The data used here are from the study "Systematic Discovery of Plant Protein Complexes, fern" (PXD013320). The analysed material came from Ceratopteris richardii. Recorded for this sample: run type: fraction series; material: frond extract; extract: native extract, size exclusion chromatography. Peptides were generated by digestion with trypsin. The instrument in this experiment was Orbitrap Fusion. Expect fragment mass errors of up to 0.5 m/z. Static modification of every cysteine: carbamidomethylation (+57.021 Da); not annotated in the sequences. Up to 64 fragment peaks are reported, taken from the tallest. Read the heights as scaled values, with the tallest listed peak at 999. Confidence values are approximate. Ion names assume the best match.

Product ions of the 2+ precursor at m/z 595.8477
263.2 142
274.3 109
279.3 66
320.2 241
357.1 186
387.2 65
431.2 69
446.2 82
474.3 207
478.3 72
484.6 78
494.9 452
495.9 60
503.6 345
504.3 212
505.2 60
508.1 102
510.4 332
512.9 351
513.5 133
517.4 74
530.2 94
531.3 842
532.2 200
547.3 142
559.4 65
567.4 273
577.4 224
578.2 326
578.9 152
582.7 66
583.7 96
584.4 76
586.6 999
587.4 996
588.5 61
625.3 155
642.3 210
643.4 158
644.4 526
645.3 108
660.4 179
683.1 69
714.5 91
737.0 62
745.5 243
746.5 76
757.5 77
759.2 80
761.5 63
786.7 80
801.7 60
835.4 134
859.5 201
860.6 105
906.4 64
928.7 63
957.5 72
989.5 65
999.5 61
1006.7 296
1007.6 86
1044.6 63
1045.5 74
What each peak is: y2 +VR (274.3), y3 +L (387.2), y4 +S (474.3), y5 +G (531.3), y6 +I (644.4), y7 +T (745.5), y8 +N (859.5), y9 +F (1006.7), y9^2 (503.6), b4 (446.2), b5 +T (547.3), b6 +I (660.4), y9-NH3 (989.5), y9-H2O^2 (494.9), b6-H2O (642.3), b10-NH3 (999.5), precursor-H2O^2 (586.6), y5 iso1 (532.2), y6 iso1 (645.3), y7 iso1 (746.5), y8 iso1 (860.6), y9 iso1 (1007.6)
Interpretation: LAFNTIGSLVR
Assignment confidence: 0.99
Mods: none
Elemental formula: C54H91N15O15
Bond coverage: 8 of 10
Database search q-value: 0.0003
Source protein: Geranylgeranyl diphosphate reductase, chloroplastic (KP509_02G039000, A0A8T2V8U9)
Organism: Ceratopteris richardii
Order taken from the database: L1-A2, V10-R11